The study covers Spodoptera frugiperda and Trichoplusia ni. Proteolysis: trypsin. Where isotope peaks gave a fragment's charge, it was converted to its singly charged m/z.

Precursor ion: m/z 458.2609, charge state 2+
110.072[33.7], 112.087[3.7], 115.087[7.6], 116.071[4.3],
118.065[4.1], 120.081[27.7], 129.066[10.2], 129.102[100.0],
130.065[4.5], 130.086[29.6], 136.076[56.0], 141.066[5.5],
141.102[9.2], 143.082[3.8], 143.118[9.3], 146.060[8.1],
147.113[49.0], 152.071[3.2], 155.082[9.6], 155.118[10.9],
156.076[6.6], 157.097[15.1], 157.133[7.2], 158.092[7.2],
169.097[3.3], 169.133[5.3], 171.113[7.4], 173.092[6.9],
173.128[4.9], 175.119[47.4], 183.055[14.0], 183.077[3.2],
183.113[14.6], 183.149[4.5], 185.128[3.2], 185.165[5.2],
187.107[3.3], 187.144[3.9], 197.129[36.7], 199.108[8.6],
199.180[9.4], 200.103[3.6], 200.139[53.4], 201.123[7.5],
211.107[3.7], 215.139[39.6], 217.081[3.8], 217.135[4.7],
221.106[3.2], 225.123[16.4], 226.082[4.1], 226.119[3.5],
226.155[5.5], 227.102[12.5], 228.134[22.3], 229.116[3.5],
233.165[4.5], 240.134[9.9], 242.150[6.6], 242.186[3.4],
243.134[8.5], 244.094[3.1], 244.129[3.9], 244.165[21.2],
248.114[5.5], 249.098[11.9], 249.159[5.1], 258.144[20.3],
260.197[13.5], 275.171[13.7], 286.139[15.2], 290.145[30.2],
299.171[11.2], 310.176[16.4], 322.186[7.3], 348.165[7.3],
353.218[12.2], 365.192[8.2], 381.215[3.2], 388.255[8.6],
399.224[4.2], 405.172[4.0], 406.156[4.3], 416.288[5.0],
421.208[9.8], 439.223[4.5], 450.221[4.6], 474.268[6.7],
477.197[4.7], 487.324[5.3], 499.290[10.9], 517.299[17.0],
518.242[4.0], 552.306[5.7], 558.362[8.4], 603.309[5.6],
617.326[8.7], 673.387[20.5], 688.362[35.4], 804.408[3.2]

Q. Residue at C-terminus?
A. The residue is lysine (K).

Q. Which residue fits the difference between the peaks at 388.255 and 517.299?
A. The separation is 129.044, consistent with glutamate (E) at residue mass 129.043.

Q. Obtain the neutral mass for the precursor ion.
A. M = (m/z − 1.00728) × 2 = 914.507 Da.

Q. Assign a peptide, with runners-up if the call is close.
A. ELGVEIQK
Probability correct: 98%

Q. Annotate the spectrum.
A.
129.10: y1-H2O+
130.09: y1-NH3+
147.11: y1+
215.14: a2+
225.12: b2-H2O+
243.13: b2+
258.14: y2-NH3+
275.17: y2+
381.22: b4-H2O+
388.26: y3+
399.22: b4+
499.29: y4-H2O+
517.30: y4+
673.39: y6+

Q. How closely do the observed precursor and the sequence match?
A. The calculated value is m/z 458.2609, and the resulting error is -0.1 ppm.